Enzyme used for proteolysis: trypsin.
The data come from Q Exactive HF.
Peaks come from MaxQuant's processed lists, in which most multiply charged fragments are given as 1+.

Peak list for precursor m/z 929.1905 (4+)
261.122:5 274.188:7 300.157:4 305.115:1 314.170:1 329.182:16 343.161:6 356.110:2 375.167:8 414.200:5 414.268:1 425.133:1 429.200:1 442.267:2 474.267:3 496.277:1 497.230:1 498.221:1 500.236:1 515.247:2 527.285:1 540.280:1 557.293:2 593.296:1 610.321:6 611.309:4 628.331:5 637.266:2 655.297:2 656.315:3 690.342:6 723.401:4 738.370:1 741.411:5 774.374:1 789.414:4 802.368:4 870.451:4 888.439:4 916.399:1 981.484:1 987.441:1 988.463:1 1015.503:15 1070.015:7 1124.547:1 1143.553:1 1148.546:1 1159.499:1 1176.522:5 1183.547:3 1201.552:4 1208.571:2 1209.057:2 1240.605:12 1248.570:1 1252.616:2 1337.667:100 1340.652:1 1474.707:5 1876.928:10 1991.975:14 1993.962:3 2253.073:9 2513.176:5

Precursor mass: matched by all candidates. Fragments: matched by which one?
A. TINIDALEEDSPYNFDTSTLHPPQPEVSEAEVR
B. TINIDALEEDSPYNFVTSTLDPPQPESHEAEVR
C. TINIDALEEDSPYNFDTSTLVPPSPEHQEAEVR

A - TINIDALEEDSPYNFDTSTLHPPQPEVSEAEVR. The b and y ion matches total 23 for A, 15 for B and 17 for C.

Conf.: firm, 99%
Annotation: internal PY at 261.122, y2 at 274.188, internal IDA at 300.157, internal ALE at 314.170, b3 at 329.182, internal NID at 343.161, internal PYN at 375.167, internal NIDA at 414.200, a4 at 414.268, internal DALE at 429.200, b4 at 442.267, y4 at 474.267, b5 at 557.293, b6-18 at 610.321, b6-17 at 611.309, b6 at 628.331, y6 at 690.342, b7-18 at 723.401, b7 at 741.411, y7 at 789.414, b8 at 870.451, y16^2+ at 888.439, b9-18 at 981.484, y9 at 1015.503, y19^2+ at 1070.015, y10 at 1143.553, b11-18 at 1183.547, b11 at 1201.552, y21^2+ at 1208.571, y11 at 1240.605, y22-17^2+ at 1248.570, y12 at 1337.667, y13 at 1474.707, y17 at 1876.928, y18 at 1991.975, y20 at 2253.073, y22 at 2513.176